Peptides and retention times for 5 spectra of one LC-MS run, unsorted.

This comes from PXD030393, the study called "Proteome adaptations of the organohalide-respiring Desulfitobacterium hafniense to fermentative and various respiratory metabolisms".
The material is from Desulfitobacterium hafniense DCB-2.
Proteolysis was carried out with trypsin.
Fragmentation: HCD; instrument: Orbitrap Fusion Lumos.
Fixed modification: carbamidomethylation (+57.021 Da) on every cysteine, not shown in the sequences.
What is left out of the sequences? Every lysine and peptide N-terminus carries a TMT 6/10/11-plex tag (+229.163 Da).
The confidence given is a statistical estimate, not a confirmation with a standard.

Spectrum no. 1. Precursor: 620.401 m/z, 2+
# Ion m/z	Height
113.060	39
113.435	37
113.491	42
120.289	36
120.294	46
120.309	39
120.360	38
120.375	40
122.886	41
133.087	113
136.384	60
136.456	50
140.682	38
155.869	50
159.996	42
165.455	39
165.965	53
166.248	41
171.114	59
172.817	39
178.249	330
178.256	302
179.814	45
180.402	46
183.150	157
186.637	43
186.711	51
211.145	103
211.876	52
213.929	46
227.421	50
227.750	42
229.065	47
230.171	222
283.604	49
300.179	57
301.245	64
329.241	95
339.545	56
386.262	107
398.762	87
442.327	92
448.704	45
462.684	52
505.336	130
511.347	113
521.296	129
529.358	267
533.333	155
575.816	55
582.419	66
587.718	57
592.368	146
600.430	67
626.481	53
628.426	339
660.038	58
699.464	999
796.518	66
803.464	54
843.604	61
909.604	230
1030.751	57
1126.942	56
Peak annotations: b1 (329.24), b2 (442.33), b3 (529.36), b4 (628.43), b5 (699.46), b6 (796.52), b7 (909.60), b3-H2O (511.35), a1 (301.25), a4 (600.43), cleaved tag (230.17)
Sequence: VLSVAPLLGAA
Chance of being right: 0.99
Elution time: 123.5 minutes

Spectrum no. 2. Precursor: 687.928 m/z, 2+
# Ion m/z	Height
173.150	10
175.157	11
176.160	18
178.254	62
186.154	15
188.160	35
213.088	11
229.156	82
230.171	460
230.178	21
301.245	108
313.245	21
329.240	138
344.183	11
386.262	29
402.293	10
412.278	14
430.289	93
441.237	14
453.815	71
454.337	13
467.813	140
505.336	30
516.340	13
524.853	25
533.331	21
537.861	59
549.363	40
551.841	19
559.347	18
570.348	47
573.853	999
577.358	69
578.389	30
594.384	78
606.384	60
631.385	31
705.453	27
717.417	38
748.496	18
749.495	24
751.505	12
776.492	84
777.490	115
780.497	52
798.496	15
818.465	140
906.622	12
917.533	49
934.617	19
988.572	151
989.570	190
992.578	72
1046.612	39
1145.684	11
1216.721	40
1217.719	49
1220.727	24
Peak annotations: y2 (229.16), y3 (344.18), y4 (441.24), y5 (798.50), y7 (1046.61), b1 (329.24), b2 (430.29), b3 (577.36), b4 (934.62), b4^2 (467.81), b5^2 (516.34), b6^2 (573.85), b2-H2O (412.28), b3-H2O (559.35), a1 (301.25), a2 (402.29), a3 (549.36), a4 (906.62), int. PD (213.09), int. FK (505.34), int. KPD (570.35), int. TFK (606.38), int. FKPD (717.42), cleaved tag (230.17)
Sequence: VTFKPDPL
Chance of being right: 0.99
Elution time: 94.0 minutes

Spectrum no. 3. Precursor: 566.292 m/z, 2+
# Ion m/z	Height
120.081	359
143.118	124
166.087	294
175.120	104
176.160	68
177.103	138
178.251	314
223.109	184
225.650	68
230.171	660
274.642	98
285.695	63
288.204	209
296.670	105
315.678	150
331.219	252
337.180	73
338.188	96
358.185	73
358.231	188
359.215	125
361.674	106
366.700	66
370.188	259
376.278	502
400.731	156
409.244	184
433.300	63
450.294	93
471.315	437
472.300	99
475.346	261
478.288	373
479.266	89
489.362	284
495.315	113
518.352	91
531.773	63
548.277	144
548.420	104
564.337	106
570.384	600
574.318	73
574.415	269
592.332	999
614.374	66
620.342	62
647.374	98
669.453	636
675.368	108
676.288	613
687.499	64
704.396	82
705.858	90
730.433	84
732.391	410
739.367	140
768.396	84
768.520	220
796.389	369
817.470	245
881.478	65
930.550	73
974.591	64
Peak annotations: y1 (166.09), y2 (223.11), b1 (331.22), b2 (478.29), b3 (592.33), b4 (739.37), b5 (796.39), b3-H2O (574.32), b4-CH4SO (675.37), b5-CH4SO (732.39), a2 (450.29), a3 (564.34), a5 (768.40), F immonium (120.08), cleaved tag (230.17)
Sequence: TFNM(+15.99)GIGF
Chance of being right: 0.99
Elution time: 100.4 minutes

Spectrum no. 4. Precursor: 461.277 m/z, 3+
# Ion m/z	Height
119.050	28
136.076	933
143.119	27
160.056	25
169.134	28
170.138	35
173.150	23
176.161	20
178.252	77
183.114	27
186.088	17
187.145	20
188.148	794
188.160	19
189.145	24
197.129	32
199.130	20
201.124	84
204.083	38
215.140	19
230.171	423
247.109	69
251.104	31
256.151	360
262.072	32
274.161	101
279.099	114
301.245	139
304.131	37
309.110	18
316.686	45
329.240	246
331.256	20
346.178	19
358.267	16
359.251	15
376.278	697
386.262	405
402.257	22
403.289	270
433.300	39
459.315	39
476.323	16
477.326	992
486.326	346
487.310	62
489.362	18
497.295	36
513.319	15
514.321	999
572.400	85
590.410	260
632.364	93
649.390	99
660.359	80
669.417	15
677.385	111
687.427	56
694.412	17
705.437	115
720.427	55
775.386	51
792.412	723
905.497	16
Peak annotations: y1 (376.28), y2 (477.33), y3 (590.41), y4 (705.44), b1 (329.24), b2 (386.26), b3 (514.32), b4 (677.39), b5 (792.41), b6 (905.50), y1-NH3 (359.25), y2-H2O (459.32), y3-H2O (572.40), y4-H2O (687.43), b3-NH3 (497.30), b4-NH3 (660.36), b5-NH3 (775.39), a1 (301.25), a2 (358.27), a3 (486.33), a4 (649.39), int. GQ (186.09), int. LT-CO (187.15), int. LT-H2O (197.13), int. LT (215.14), int. YD-CO (251.10), int. YD (279.10), Y immonium (136.08), cleaved tag (230.17)
Sequence: VGQYDLTK
Chance of being right: 0.99
Elution time: 76.8 minutes

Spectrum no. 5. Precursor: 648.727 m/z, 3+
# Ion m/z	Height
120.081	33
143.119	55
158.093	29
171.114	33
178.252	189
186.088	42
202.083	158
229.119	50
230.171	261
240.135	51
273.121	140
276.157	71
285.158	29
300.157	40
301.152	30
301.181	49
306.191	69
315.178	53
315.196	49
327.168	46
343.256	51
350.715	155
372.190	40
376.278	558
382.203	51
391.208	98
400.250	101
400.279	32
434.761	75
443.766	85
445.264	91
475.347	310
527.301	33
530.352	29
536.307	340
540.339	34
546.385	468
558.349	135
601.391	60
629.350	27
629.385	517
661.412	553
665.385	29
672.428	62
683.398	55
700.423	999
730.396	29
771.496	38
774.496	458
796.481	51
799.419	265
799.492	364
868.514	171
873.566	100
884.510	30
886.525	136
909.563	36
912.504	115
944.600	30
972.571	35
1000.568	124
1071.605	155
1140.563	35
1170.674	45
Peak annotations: y1 (376.28), y2 (475.35), y3 (546.39), y4 (661.41), y5 (774.50), y6 (873.57), y7 (944.60), b1 (343.26), b2 (400.28), b4 (558.35), b5 (629.39), b6 (700.42), b7 (799.49), b8 (886.53), b9 (1000.57), b10 (1071.61), b11 (1170.67), b4-H2O (540.34), b8-H2O (868.51), a4 (530.35), a5 (601.39), a6 (672.43), a7 (771.50), a9 (972.57), int. AV-CO (143.12), int. NA-CO (158.09), int. AV (171.11), int. NA (186.09), int. SN (202.08), int. ID (229.12), int. SNA (273.12), int. NAV (285.16), int. IDA (300.16), int. VSN (301.15), int. AVSN (372.19), cleaved tag (230.17)
Sequence: LGGTAAVSNAVIDAVK
Chance of being right: 0.99
Elution time: 102.1 minutes